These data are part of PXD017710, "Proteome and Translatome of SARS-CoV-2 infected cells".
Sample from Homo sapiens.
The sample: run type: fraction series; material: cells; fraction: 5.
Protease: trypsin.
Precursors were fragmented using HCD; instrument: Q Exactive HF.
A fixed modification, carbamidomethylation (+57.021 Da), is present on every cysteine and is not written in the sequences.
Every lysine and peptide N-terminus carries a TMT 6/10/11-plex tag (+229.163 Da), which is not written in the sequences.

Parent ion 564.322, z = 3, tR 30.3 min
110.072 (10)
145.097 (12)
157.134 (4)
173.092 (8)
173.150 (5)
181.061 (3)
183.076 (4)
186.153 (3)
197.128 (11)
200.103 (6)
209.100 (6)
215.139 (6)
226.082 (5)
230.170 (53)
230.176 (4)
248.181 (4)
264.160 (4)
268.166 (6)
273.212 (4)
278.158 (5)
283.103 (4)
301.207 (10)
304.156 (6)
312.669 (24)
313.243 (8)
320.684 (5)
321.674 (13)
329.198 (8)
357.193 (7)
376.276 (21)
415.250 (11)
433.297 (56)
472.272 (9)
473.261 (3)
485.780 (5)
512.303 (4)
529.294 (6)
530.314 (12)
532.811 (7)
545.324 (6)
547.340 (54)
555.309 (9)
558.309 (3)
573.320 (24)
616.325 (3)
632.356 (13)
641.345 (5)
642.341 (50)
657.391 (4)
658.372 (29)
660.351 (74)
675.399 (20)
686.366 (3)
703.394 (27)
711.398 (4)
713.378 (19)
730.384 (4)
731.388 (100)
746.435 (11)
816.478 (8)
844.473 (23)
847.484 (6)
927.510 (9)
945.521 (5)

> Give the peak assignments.
376.276 y1 +K, 433.297 y2 +G, 547.340 y3 +N, 675.399 y4 +Q, 746.435 y5 +A, 847.484 y6 +T, 301.207 b1 +A, 415.250 b2 +N, 472.272 b3 +G, 573.320 b4 +T, 660.351 b5 +S, 731.388 b6 +A, 844.473 b7 +L, 945.521 b8 +T, 530.314 y3-NH3, 657.391 y4-H2O, 658.372 y4-NH3, 555.309 b4-H2O, 642.341 b5-H2O, 713.378 b6-H2O, 927.510 b8-H2O, 273.212 a1, 545.324 a4, 632.356 a5, 703.394 a6, 816.478 a7, 145.097 TA-CO internal, 173.092 TA internal, 197.128 LT-H2O internal, 200.103 AQ internal, 215.139 LT internal, 230.170 cleaved tag

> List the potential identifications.
ANGTSALTAQNGK - 99%

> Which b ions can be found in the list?
b1, b2, b3, b4, b5, b6, b7 and b8.

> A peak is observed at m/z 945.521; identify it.
m/z 945.521 is identified as b8, representing the first 8 residues (ANGTSALT), charge 1+.

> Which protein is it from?
Nucleolar and coiled-body phosphoprotein 1 (NOLC1, Q14978), residues 546 to 558.